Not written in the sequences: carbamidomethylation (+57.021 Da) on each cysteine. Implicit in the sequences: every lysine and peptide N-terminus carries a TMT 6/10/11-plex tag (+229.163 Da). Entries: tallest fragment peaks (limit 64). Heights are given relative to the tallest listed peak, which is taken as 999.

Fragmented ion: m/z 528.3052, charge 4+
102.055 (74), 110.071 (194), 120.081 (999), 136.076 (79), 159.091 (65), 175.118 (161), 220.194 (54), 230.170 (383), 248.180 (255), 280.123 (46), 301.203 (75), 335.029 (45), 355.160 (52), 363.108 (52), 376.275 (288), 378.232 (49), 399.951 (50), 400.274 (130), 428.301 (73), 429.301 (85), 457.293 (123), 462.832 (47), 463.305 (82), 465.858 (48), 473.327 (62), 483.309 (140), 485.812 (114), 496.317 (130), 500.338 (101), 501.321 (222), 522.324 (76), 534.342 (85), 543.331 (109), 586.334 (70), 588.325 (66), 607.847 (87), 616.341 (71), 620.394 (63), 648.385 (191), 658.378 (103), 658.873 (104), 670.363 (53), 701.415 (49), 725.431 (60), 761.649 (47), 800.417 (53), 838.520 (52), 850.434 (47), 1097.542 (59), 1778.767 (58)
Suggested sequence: AVTFFTEDDKPLLR
Match probability: 0.99
PTMs: only the fixed ones; Precursor mass error: +1.9 ppm; Intensity explained: 53%; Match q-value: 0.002; Protein: Probable ATP-dependent RNA helicase DDX52 (DDX52, Q5F3Y6); Position in protein: 506-519; Species: Gallus gallus; Observed mass: 2109.192 Da
Explained peaks:
| m/z | ion |
|---|---|
| 102.055 | imm E |
| 120.081 | imm F |
| 175.118 | y1 |
| 230.170 | cleaved tag |
| 301.203 | b1 |
| 400.274 | b2 |
| 428.301 | y5^2 |
| 473.327 | a3 |
| 483.309 | b3-18 |
| 485.812 | y6^2 |
| 501.321 | b3 |
| 543.331 | y7^2 |
| 607.847 | y8^2 |
| 620.394 | a4 |
| 648.385 | b4 |
| 658.378 | y9^2 |
| 658.873 | y9^2 isotope |

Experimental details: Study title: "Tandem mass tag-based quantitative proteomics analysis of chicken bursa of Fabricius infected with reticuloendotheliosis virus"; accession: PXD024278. Sample organism: Gallus gallus. Experimental condition: strain: specific-pathogen-free chicken; material: bursa of Fabricius; fraction: 5. The digesting enzyme was trypsin. How were the spectra acquired? On Q Exactive Plus, using HCD.